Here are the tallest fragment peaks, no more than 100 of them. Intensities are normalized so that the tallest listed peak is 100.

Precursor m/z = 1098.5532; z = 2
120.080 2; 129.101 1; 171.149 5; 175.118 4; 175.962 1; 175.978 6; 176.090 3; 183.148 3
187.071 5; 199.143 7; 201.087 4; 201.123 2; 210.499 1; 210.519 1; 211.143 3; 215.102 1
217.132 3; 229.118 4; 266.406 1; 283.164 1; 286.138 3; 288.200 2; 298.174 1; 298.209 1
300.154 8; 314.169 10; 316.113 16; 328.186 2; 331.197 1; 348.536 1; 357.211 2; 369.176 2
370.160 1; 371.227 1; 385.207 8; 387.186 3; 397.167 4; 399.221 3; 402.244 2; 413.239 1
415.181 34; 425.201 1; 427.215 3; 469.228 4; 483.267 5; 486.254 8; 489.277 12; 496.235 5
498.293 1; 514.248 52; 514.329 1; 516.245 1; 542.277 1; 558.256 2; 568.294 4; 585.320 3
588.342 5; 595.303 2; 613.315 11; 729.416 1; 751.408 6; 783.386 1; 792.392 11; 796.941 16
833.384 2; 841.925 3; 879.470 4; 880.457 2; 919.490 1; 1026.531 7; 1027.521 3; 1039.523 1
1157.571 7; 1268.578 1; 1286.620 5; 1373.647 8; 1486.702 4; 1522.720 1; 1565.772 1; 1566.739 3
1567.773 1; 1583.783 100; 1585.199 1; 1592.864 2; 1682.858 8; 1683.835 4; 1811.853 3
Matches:
  VVDAEVPLSEMFQYVSNLR (0.99)
Backbone bonds with an ion: 16 of 18
Protein: Elongation factor G, chloroplastic (AXG93_4577s1040, A0A176W5Y1)
Position in protein: 735-753
Measured neutral mass: 2195.092 Da
Order taken from the database: P7-L8
Matched peaks:
1583.783: y13+
514.248: b5+
415.181: int VDAE
316.113: int DAE
489.277: y4+
613.315: b6+
792.392: y13++
314.169: b3+
1373.647: y11+
385.207: b4+
1682.858: y14+
300.154: int AEV
486.254: a5+
199.143: b2+
1026.531: y8+
1157.571: y9+
751.408: y6+
187.071: int DA
496.235: b5-H2O+
171.149: a2+
588.342: y5+
1286.620: y10+
879.470: y7+
229.118: int EV
201.087: int AE
175.118: y1+
286.138: int VDA
427.215: int PLSE
1566.739: y13-NH3+
585.320: a6+
841.925: y14++
183.148: int PL-CO
211.143: int PL
120.080: immonium F
558.256: int PLSEM
402.244: y3+
357.211: a4+
201.123: int LS
595.303: b6-H2O+
288.200: y2+
1565.772: y13-H2O+
783.386: y13-H2O++
215.102: int VD
298.174: int PLS
1039.523: b10+

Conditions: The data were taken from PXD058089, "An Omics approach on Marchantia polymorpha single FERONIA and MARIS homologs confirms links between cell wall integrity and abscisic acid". This sample is of Marchantia polymorpha origin. Sample details: run type: fraction series; material: thallus with rhizoids; pooled conditions: Tak-1, Tak-2, Mpfer-1, Mpmri-1; extract: strong cation exchange fractionation; fraction: SCX fraction 8. For digestion, trypsin was used. Tandem mass spectra were obtained on Q Exactive Plus by means of HCD fragmentation.